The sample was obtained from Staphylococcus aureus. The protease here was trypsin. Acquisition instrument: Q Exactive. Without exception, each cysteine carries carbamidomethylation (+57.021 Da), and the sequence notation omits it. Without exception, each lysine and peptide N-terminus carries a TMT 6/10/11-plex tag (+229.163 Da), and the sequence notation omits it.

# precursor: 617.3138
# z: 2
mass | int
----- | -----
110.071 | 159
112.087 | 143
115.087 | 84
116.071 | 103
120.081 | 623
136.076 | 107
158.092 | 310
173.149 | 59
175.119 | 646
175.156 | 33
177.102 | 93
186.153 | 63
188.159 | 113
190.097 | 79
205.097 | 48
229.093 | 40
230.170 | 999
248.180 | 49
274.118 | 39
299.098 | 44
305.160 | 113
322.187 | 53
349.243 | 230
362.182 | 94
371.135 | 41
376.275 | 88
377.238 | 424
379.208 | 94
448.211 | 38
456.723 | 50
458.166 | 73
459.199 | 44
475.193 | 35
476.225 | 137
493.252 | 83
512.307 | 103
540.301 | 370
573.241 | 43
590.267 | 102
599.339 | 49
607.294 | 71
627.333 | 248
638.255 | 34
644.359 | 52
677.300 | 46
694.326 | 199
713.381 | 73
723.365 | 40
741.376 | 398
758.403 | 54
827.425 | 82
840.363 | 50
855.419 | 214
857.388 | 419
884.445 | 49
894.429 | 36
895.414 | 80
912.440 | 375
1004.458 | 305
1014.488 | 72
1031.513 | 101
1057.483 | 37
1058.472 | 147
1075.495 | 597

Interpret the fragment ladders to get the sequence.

Given a precursor m/z of 617.3138 and a charge of 2+, the neutral mass equals 1232.613 Da.

y series, read from the C-terminus, starting from water plus a proton (19.018):
y1 175.119: +156.101 = R
y2 322.187: +147.068 = F
y3 379.208: +57.021 = G
y4 493.252: +114.044 = N
y5 607.294: +114.042 = N
y6 694.326: +87.032 = S
y7 857.388: +163.062 = Y
Gap from the last y ion to MH+: 376.23 = F with the terminal +229.16

For the b series, read from the N-terminus and start from a proton (1.007):
b1 377.238: +376.231 = F with the terminal +229.16
b2 540.301: +163.063 = Y
b3 627.333: +87.032 = S
b4 741.376: +114.043 = N
b5 855.419: +114.043 = N
b6 912.440: +57.021 = G
From the last b ion to the whole peptide (MH+ - H2O): 303.17 = possibly F + R

The peptide matched here is FYSNNGFR; its mass is calculated as 1232.614 Da.

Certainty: 0.99
Peak identities: 230.17 whole tag, 175.12 y1+, 120.08 imm. F, 377.24 b1+, 857.39 y7+, 741.38 b4+, 912.44 b6+, 540.30 b2+, 158.09 y1-NH3+, 627.33 b3+, 349.24 a1+, 855.42 b5+, 694.33 y6+, 112.09 imm. R-NH3, 476.23 y4-NH3+, 305.16 y2-NH3+, 136.08 imm. Y, 512.31 a2+, 590.27 y5-NH3+, 379.21 y3+, 362.18 y3-NH3+, 177.10 int GF-CO, 493.25 y4+, 827.43 a5+, 895.41 b6-NH3+, 713.38 a4+, 607.29 y5+, 322.19 y2+, 840.36 y7-NH3+, 599.34 a3+, 884.45 a6+, 205.10 int GF, 677.30 y6-NH3+, 723.37 b4-H2O+, 229.09 int NN, 894.43 b6-H2O+